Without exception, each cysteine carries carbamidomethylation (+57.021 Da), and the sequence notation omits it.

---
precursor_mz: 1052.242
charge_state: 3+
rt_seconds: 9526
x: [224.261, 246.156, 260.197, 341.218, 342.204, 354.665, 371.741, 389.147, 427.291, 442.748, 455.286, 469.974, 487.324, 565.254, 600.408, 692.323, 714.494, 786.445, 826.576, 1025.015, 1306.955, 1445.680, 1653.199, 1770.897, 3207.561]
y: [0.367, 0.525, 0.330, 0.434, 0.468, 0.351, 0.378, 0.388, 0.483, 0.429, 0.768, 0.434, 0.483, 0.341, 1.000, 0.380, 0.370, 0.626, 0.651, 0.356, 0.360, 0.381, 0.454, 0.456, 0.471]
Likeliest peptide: LLDIITEEGSSDGGIVVEDCLLLLLNLLK - weak, 60%
Precursor neutral mass: 3153.704 Da
Annotation:
260.197: y2
341.218: int LLN
342.204: b3
389.147: int DCL
427.291: a4
455.286: b4
487.324: y4
600.408: y5
826.576: y7

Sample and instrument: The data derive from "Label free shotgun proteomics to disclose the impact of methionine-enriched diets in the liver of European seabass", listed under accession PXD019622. Sample: Dicentrarchus labrax. Proteolysis: trypsin. What were the spectra measured on? Q Exactive.